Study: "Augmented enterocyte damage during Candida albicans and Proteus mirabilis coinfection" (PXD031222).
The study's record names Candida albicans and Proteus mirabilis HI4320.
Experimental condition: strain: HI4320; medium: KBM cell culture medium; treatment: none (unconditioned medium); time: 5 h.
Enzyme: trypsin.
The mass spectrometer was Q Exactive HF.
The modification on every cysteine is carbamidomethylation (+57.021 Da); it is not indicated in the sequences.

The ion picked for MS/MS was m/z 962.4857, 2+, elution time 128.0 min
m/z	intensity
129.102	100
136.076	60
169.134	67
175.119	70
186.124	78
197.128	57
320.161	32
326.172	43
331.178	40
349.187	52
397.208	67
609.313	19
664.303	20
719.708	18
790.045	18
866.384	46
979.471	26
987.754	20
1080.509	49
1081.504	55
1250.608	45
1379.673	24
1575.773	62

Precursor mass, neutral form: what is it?
Mass (neutral) 1922.957 Da, computed as (m/z − 1.00728) × 2.

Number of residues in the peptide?
A total of 17 residues.

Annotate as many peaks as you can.
y1 +R (175.119); y5 (664.303); y7 +MA (866.384); y8 +I (979.471); y9 +T (1080.509); y11 +AV (1250.608); y12 +E (1379.673); y14 +PV (1575.773); b2 +GK (186.124); b3 +Y (349.187); b3-H2O (331.178); int. PV-CO (169.134); int. PV (197.128); int. PVE (326.172); int. PVEA (397.208); Imm-Y (136.076); y9 13C (1081.504)

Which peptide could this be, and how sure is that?
GKYPVEAVTIMATICDR
Est. probability: 99%

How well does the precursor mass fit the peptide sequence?
The expected m/z is 962.4870, making the error -1.3 ppm.